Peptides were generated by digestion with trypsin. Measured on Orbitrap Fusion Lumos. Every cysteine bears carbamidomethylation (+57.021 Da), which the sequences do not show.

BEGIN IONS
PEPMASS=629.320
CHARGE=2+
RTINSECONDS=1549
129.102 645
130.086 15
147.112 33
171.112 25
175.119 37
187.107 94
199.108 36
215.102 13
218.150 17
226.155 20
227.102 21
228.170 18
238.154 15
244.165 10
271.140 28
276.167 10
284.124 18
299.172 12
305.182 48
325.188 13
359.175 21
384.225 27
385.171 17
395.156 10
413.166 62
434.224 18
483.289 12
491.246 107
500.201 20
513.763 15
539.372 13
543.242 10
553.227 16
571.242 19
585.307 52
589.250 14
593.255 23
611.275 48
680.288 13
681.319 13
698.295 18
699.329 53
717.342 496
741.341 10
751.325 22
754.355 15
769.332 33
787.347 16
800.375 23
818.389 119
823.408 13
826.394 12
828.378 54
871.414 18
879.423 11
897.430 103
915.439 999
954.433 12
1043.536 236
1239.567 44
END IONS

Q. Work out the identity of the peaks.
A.
y1-H2O 129.102
y1-NH3 130.086
y1 147.112
int PT-CO 171.112
a2 187.107
int PT 199.108
b2 215.102
y2 218.150
int KP 226.155
int PE 227.102
int VK 228.170
int PEG 284.124
y3 305.182
b3-H2O 325.188
y7 2+ 359.175
int TPEG 385.171
int PEGE 413.166
y4 434.224
y5 491.246
int PEGES 500.201
y10-NH3 2+ 513.763
y7-H2O 699.329
y7 717.342
y8-H2O 800.375
y8 818.389
y9-H2O 897.430
y9 915.439
y10 1043.536

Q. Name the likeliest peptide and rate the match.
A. DVKPTPEGESAK - firm, 99%

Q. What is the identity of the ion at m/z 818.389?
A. The identity of the m/z 818.389 peak is y8: the last 8 residues (TPEGESAK), charge 1+.

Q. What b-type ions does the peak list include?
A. b2.

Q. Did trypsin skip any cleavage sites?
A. Count: 0.

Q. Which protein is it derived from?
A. Uncharacterized protein (g.21443, A0A1B6GU52, Cuerna arida), residues 486 to 497; number of other genes with the same peptide: 3.